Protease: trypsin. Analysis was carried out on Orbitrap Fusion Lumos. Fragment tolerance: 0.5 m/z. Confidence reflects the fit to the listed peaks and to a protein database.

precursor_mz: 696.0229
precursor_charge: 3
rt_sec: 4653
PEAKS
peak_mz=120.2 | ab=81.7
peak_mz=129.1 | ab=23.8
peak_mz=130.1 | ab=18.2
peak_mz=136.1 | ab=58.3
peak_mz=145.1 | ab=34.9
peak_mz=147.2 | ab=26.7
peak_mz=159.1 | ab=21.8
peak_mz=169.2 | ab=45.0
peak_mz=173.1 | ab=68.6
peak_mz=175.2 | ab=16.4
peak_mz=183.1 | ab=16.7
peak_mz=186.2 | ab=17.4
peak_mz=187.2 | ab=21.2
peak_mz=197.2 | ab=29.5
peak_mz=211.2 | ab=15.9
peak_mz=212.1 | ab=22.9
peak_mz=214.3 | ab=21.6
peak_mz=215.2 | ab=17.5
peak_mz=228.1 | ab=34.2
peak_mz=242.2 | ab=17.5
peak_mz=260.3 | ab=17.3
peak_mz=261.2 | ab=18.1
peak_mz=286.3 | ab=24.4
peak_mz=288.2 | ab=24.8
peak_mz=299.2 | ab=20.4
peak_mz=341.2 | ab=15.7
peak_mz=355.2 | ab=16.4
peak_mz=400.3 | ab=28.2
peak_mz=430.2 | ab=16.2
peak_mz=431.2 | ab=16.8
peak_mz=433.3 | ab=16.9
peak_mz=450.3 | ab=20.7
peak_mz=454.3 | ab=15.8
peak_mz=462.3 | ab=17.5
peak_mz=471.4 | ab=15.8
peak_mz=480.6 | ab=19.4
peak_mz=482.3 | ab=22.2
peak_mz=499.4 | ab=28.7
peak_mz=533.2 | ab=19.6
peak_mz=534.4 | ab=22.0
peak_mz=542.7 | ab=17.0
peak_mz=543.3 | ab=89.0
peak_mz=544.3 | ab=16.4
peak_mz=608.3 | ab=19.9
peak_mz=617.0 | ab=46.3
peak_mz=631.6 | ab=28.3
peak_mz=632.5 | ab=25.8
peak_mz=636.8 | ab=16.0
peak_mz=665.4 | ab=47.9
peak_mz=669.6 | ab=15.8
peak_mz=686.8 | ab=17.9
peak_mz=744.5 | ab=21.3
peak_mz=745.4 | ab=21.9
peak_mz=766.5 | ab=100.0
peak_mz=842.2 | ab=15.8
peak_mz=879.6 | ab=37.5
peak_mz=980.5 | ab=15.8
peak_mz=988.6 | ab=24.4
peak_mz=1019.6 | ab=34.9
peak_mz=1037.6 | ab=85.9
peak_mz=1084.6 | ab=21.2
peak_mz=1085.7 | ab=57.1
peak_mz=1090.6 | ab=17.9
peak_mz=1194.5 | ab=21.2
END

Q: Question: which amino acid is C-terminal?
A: The residue is lysine (K).

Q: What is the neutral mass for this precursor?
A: M = (m/z − 1.00728) × 3 = 2085.047 Da.

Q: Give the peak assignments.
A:
mz,ion
147.2,y1 +K
260.3,y2 +L
450.3,y3 +W[Trp->Kynurenin]
665.4,y5 +SQ
766.5,y6 +T
879.6,y7 +L
980.5,y8 +T
1037.6,y9 +G
173.1,b2 +TA
286.3,b3 +L
400.3,b4 +N
499.4,b5 +V
129.1,y1-H2O
242.2,y2-H2O
433.3,y3-NH3
1090.6,y10-H2O
482.3,b5-NH3
145.1,a2
471.4,a5

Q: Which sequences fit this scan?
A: TALNVSGSM[Oxidation]TAGTLTSQW[Trp->Kynurenin]LK
Match probability: 90%
Lower-ranked matches: n/a